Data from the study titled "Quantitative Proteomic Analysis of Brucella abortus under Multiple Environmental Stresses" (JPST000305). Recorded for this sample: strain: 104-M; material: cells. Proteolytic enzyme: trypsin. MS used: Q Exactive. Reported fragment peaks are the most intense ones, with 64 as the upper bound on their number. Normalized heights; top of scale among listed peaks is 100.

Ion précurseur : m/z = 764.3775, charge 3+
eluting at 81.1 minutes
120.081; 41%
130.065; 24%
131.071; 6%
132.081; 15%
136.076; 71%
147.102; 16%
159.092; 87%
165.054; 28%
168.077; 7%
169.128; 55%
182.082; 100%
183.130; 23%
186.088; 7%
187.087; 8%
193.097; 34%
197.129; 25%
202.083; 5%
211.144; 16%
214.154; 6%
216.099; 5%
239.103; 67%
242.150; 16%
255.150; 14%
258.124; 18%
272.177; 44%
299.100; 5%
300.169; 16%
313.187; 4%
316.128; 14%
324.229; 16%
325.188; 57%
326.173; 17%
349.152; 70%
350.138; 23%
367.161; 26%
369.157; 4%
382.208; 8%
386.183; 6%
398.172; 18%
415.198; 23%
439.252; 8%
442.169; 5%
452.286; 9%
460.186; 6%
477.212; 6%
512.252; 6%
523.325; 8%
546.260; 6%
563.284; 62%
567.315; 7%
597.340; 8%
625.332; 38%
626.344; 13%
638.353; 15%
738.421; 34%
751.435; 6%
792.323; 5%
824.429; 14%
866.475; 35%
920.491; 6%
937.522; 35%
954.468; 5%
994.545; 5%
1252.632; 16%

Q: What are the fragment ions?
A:
y1 +Y	182.08
y2 +G	239.10
y3 +Q	367.16
y5 +PV	563.28
b2 +WI	300.17
b3 +D	415.20
b4 +P	512.25
b5 +I	625.33
b6 +L	738.42
b7 +Q	866.48
b8 +A	937.52
b10 +WE	1252.63
y3-18	349.15
y3-17	350.14
y5-17	546.26
b8-17	920.49
a2	272.18
a5	597.34
int QG	186.09
int PV	197.13
int NS	202.08
int PI	211.14
int LQ-28	214.15
int SQ	216.10
int LQ	242.15
int AW	258.12
int LQA	313.19
int WE	316.13
int PIL	324.23
int QPV	325.19
int IDP	326.17
int PVQG	382.21
int QAW	386.18
int IDPI	439.25
int PILQ	452.29
int FNSQ	477.21
int PILQA	523.33
imm(F)	120.08
imm(Y)	136.08
imm(W)	159.09

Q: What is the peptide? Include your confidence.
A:
1. WIDPILQAWEFNSQPVQGY	0.99

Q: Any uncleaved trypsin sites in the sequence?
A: Missed cleavages: none.